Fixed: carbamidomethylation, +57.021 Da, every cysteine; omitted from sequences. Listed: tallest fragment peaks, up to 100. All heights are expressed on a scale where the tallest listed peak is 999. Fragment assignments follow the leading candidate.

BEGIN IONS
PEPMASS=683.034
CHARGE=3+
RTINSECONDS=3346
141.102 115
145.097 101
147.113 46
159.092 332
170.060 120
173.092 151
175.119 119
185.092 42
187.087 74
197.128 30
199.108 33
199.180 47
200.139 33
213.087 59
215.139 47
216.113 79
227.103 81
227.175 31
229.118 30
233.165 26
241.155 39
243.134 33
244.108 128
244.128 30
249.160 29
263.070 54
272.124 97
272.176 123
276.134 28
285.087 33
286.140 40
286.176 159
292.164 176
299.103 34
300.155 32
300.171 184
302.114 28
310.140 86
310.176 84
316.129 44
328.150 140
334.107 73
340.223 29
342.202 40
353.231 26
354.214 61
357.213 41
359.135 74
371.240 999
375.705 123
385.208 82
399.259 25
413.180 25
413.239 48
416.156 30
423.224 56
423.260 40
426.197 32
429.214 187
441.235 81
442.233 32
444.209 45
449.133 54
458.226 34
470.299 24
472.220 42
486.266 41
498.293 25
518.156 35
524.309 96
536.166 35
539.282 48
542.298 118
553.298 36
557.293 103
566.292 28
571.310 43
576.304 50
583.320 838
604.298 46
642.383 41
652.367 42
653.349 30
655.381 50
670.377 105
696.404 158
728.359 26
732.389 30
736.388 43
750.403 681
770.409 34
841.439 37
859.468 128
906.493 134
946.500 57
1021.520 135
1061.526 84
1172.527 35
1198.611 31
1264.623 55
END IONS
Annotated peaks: 147.11 y1+ +K | 310.18 y2+ +Y | 423.26 y3+ +L | 524.31 y4+ +T | 653.35 y5+ +E | 750.40 y6+ +P | 375.71 y6++ | 906.49 y8+ +GV | 1021.52 y9+ +D | 604.30 y10++ +W | 1264.62 y11+ +G | 173.09 b2+ +TA | 286.18 b3+ +I | 399.26 b4+ +I | 571.31 b6+ +DG | 670.38 b7+ +V | 1198.61 b12+ | 292.16 y2-H2O+ | 732.39 y6-H2O+ | 553.30 b6-H2O+ | 652.37 b7-H2O+ | 145.10 a2+ | 642.38 a7+ | 272.12 internal DGV | 286.14 internal IDG | 310.14 internal PET-H2O | 328.15 internal PET | 342.20 internal IID | 359.14 internal GWD | 385.21 internal IDGV | 413.24 internal AIID | 416.16 internal GWDG | 441.24 internal PETL | 472.22 internal IGWD | 159.09 Imm-W
Top hit: TAIIDGVIGWDGVPETLYK
How sure: almost certain
Monoisotopic mass: 2046.0674 Da
Bonds covered: 16 of 18
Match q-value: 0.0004
From protein: Anaerobic nitric oxide reductase flavorubredoxin NorV (norV, L7VTC7)
Protein positions: 44-62
Observed mass: 2046.080 Da
Likely co-fragmented peptide: IWELIDAM(ox)DSYIPDPVR (3+), giving 175.12 y1+ | 300.17 b2+ | 371.24 y3+ | 429.21 b3+ | 486.27 y4+ | 542.30 b4+ | 583.32 y5+ | 655.38 b5+ | 696.40 y6+ | 770.41 b6+ | 859.47 y7+ | 946.50 y8+ | 1061.53 y9+

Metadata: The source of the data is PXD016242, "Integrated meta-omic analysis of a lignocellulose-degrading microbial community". The proteins had been digested by trypsin. Instrument used: Q Exactive. Fragmentation used: HCD.